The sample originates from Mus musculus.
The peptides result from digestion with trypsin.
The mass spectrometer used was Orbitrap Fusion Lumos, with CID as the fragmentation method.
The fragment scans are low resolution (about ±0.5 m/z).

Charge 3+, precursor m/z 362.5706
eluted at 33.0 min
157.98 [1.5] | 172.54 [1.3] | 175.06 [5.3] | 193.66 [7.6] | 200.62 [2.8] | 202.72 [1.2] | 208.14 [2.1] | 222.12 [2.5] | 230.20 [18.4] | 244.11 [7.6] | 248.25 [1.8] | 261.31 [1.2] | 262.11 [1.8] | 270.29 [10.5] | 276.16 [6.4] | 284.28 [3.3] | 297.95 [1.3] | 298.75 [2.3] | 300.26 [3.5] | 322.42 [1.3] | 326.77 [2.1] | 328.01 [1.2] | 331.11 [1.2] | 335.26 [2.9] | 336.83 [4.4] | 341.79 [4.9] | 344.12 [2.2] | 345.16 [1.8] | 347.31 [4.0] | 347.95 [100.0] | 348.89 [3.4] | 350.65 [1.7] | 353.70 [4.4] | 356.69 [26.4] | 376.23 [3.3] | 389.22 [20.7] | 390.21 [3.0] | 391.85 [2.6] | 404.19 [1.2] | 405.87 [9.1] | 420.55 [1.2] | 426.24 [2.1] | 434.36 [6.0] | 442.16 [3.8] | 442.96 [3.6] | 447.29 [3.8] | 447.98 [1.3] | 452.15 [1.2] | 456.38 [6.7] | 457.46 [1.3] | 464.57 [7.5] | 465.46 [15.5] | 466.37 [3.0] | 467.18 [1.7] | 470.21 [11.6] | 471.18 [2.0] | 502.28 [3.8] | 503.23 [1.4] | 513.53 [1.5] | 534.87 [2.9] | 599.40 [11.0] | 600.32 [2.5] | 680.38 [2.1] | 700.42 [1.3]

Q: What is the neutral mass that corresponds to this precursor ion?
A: First m/z − 1.00728, then × 3: 1084.690 Da.

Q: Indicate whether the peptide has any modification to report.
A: Yes, the following: a TMT 6/10/11-plex tag on the N-terminus.

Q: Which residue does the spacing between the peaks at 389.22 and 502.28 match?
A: The distance between the peaks is 113.06, which fits the residue mass of leucine or isoleucine (L/I), 113.08.

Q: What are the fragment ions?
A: 175.06 (y1), 276.16 (y2), 389.22 (y3), 502.28 (y4), 599.40 (y5), 300.26 (y5 2+), 405.87 (b5 2+), 456.38 (b6 2+), 470.21 (b2-NH3), 356.69 (p-H2O 3+), 390.21 (y3 13C), 471.18 (b2-NH3 13C), 503.23 (y4 13C), 600.32 (y5 13C)

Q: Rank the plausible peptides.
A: [TMT6plex]-RTPLLTR (very high)